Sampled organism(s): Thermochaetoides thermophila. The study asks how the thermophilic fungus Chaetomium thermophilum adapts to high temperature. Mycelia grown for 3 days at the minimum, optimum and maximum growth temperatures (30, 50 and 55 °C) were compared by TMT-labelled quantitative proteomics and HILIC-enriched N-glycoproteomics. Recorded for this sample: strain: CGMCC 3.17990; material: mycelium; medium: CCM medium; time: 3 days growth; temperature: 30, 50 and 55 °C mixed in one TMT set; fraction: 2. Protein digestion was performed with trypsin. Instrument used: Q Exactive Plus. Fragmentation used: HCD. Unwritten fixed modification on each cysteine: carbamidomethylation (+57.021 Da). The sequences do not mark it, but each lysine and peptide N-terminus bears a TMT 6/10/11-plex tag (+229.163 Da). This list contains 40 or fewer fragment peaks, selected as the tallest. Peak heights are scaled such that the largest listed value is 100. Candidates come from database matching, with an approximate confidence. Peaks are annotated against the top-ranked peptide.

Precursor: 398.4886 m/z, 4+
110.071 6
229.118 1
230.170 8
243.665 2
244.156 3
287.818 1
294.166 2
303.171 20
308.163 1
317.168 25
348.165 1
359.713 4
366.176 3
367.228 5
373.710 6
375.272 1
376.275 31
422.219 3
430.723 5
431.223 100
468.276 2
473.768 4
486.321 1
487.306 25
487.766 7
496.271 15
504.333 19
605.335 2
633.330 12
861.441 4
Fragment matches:
y1: 376.275
y2: 504.333
b1: 367.228
b2: 496.271
b3: 633.330
b3++: 317.168
b4++: 373.710
b5: 861.441
b5++: 431.223
b5+++: 287.818
b6++: 487.766
y2-H2O: 486.321
y2-NH3: 487.306
y2-NH3++: 244.156
b3-H2O++: 308.163
b5-H2O++: 422.219
a2: 468.276
a3: 605.335
LD internal: 229.118
HLD internal: 366.176
immonium H: 110.071
intact tag: 230.170
Possible identities:
1. HEHLDLLQK: confident
Modified residues: only the fixed ones
Theoretical neutral mass: 1589.9295 Da
Explained intensity: 88%
Bonds covered: 8 of 8
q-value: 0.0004
From protein: Uncharacterized protein (CTHT_0011900, G0S106)
Location: 459-467
Species: Chaetomium thermophilum
Precursor neutral mass: 1589.925 Da
Residues the ladder does not order: none